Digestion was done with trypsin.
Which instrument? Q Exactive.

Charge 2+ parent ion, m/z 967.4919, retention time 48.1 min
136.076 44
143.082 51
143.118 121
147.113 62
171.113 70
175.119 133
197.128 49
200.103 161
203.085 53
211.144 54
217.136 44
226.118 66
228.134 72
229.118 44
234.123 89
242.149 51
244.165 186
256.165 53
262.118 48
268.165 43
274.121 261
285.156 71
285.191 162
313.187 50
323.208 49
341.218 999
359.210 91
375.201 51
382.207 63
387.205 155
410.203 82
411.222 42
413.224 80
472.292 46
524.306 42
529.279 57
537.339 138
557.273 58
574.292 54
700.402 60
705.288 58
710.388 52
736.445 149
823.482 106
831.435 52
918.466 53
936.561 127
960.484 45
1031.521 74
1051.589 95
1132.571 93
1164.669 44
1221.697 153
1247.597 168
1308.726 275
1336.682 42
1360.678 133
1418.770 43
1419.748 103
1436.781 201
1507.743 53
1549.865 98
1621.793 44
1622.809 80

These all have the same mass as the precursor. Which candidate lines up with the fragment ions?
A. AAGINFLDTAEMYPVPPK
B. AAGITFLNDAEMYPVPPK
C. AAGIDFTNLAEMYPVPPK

A (AAGINFLDTAEMYPVPPK). How many b and y ions does each candidate match? 17 for A, 12 for B and 12 for C.

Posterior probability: 0.99
Marked peaks:
136.076 Y immonium
143.082 b2
143.118 int GI-28
147.113 y1
171.113 int GI
197.128 int PV
200.103 b3
228.134 int IN
229.118 int LD
234.123 int NF-28
242.149 int AGI
244.165 y2
262.118 int NF
285.156 int GIN
285.191 a4
313.187 b4
323.208 y3-18
341.218 y3
375.201 int INF
410.203 b5-17
537.339 y5
557.273 b6-17
574.292 b6
700.402 y6
831.435 y7
960.484 y8
1031.521 y9
1132.571 y10
1247.597 y11
1360.678 y12
1507.743 y13
1621.793 y14
1622.809 y14 13C